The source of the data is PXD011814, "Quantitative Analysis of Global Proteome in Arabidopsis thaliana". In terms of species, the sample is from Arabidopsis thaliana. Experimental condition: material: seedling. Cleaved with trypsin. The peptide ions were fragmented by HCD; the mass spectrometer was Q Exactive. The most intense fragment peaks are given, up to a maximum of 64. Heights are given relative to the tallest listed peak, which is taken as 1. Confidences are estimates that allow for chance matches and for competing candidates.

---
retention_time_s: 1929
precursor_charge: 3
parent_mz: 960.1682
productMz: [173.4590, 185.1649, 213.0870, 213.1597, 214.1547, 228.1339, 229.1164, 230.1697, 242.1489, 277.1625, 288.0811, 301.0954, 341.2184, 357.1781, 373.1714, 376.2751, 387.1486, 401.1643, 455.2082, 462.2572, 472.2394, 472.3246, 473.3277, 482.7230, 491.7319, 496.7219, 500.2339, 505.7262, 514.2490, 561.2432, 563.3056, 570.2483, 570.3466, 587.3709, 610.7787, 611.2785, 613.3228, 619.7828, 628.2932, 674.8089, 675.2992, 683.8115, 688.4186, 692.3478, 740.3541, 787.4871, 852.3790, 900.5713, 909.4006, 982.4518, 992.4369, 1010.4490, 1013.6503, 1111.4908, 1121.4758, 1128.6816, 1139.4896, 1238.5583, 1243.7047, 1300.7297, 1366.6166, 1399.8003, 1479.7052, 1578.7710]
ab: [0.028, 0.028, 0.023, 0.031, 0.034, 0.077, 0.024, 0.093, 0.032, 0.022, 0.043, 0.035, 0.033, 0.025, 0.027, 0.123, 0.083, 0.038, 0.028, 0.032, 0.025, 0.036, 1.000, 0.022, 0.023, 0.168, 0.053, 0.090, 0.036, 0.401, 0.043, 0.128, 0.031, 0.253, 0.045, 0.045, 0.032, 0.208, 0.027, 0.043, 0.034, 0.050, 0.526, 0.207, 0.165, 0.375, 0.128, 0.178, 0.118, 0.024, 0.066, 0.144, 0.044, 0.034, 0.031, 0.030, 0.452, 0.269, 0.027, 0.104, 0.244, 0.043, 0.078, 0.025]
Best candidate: [TMT6plex]-MTTEC[Carbamidomethyl]GTEVQIVGDDLLVTNPK[TMT6plex] - confident, 99%
PTMs: a TMT 6/10/11-plex tag on the N-terminus, carbamidomethylation on C5 and a TMT 6/10/11-plex tag on K22; Molecular formula: C117[13C]8H210N28[15N]2O42S2; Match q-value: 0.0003; Measured neutral mass: 2877.483 Da; Order not shown by the fragments: M1-T2
Peak annotations:
473.33 → y2
688.42 → y4
1139.49 → b8
787.49 → y5
1238.56 → b9
587.37 → y3
1366.62 → b10
692.35 → b4
900.57 → y6
1010.45 → b7
852.38 → b5
376.28 → y1
909.40 → b6
1300.73 → y10
230.17 → cleaved tag
387.15 → int. VGDD
1479.71 → b11
228.13 → int. VQ
992.44 → b7-H2O
1013.65 → y7
288.08 → int. GDD
1399.80 → y11
563.31 → b3
401.16 → int. GDDL
1111.49 → a8
214.15 → int. QI-CO
341.22 → int. VQI
242.15 → int. QI
462.26 → b2
1121.48 → b8-H2O
213.16 → int. IV
570.35 → y3-NH3
1128.68 → y8
185.16 → int. IV-CO
1243.70 → y9
1578.77 → b12
357.18 → int. EVQ
982.45 → a7
229.12 → int. EV